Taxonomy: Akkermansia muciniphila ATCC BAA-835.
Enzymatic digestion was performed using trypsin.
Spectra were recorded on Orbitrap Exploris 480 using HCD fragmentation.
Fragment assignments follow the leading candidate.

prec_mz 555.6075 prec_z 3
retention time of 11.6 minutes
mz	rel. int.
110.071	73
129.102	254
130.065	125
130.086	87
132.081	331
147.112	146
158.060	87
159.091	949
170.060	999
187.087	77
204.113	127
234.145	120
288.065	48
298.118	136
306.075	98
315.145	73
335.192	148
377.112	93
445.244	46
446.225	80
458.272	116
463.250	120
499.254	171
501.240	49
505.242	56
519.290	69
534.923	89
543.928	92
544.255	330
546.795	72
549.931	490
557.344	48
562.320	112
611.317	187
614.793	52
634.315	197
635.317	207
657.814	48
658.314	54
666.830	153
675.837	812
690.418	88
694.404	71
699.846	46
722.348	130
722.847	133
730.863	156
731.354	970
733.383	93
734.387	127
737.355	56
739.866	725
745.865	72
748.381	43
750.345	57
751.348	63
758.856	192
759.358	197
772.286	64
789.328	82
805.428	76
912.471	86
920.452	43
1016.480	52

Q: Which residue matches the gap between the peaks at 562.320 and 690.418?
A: The peaks are 128.098 apart, matching lysine (K) with residue mass 128.095.

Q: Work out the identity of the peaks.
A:
* 147.112 = y1 +K
* 234.145 = y2 +S
* 335.192 = y3 +T
* 463.250 = y4 +Q
* 562.320 = y5 +V
* 690.418 = y6 +K
* 546.795 = y9++ +RMD
* 611.317 = y10++ +E
* 675.837 = y11++ +E
* 739.866 = y12++ +Q
* 315.145 = b2 +WQ
* 129.102 = y1-H2O
* 130.086 = y1-NH3
* 445.244 = y4-H2O
* 446.225 = y4-NH3
* 666.830 = y11-H2O++
* 730.863 = y12-H2O++
* 731.354 = y12-NH3++
* 298.118 = b2-NH3
* 549.931 = precursor-NH3+++
* 159.091 = imm W

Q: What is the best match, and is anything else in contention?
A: WQEERMDKVQTSK [0.99]
Probable second peptide in the scan: CSDAVDSAVSR (2+), giving b3 306.075, b4 377.112, y5 519.290, y6 634.315, y7 733.383